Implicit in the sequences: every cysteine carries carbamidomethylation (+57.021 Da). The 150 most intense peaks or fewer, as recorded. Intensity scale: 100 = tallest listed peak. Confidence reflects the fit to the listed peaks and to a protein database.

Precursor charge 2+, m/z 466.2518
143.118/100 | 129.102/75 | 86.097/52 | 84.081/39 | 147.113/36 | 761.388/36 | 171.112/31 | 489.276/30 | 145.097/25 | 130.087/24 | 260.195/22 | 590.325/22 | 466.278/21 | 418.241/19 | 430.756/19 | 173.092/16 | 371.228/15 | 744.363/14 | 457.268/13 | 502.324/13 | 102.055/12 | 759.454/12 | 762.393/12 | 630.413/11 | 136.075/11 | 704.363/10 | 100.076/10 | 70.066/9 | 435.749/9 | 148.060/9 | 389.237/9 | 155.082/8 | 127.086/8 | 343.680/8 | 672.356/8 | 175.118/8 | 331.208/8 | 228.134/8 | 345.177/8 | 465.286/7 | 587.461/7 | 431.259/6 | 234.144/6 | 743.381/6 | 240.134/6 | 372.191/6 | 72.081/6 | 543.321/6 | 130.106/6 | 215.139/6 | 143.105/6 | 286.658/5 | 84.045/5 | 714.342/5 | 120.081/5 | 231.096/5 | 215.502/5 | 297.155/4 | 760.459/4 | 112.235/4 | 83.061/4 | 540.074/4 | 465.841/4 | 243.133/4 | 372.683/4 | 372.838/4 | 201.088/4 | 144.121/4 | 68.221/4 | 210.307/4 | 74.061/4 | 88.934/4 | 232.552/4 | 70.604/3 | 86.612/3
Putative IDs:
  GLGNTASGVR | 0.99
Mods: none
Molecular formula: C37H66N14O14
Calculated monoisotopic mass: 930.4883 Da
Precursor mass error: +0.8 ppm
Matched intensity: 45%
Cleavages seen: 7 of 9
From protein: Xylulose 5-phosphate/Fructose 6-phosphate phosphoketolase N-terminal domain-containing protein (ASPBRDRAFT_137379, A0A1L9U589)
Observed mass: 930.489 Da
Residues the ladder does not order: G1-L2, G8-V9
Identified fragments:
- immonium V, 72.08
- immonium T, 74.06
- immonium L/I, 86.10
- a2, 143.12
- a2 iso1, 144.12
- internal TA-28, 145.10
- internal TA-18, 155.08
- b2, 171.11
- internal TA, 173.09
- y1, 175.12
- b3, 228.13
- y6-18^2+, 286.66
- y3, 331.21
- y7-18^2+, 343.68
- y8-18^2+, 372.19
- y8-17^2+, 372.68
- y4, 418.24
- y5, 489.28
- y6, 590.33
- y7, 704.36
- y8-18, 743.38
- y8-17, 744.36
- y8, 761.39
- y8 iso1, 762.39

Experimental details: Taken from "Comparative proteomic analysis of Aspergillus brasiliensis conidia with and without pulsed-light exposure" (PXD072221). The sample is from Aspergillus brasiliensis CBS 101740. Sample conditions: strain: CBS 101740; material: conidia; treatment: pulsed light; dose: 1.24 J/cm2. The protein sample was treated with trypsin for digestion. Spectra from Q Exactive HF.